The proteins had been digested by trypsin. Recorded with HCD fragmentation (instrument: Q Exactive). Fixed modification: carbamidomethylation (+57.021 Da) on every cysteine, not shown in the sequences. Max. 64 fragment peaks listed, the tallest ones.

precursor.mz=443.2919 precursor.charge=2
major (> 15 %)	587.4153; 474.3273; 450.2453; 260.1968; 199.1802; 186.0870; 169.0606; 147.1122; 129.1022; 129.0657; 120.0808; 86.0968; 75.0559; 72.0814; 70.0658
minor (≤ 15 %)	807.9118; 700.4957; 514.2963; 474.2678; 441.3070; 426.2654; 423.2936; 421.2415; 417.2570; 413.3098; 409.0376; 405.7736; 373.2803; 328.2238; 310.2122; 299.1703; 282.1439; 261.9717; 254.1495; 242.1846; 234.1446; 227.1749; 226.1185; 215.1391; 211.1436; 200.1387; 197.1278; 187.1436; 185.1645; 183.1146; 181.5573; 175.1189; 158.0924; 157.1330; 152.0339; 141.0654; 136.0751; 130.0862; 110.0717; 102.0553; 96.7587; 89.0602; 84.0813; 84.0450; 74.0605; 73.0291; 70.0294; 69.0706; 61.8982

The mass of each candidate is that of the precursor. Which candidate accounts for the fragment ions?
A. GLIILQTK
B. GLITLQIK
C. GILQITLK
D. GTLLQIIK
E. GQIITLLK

Choice E, GQIITLLK.

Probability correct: 0.99
What each peak is: y_1 = 147.1122, y_2 = 260.1968, y_3 = 373.2803, y_4 = 474.3273, y_5 = 587.4153, y_6 = 700.4957, b_2 = 186.0870, b_3 = 299.1703, y_1-H2O = 129.1022, y_1-NH3 = 130.0862, y_2-H2O = 242.1846, y_7-H2O++ = 405.7736, b_2-NH3 = 169.0606, b_3-NH3 = 282.1439, a_2 = 158.0924, IT-CO internal = 187.1436, IT-H2O internal = 197.1278, II-CO internal = 199.1802, IT internal = 215.1391, II internal = 227.1749, IIT-H2O internal = 310.2122, IIT internal = 328.2238, IITL internal = 441.3070, T immonium = 74.0605, Q-NH3 immonium = 84.0450, K-NH3 immonium = 84.0813, L/I immonium = 86.0968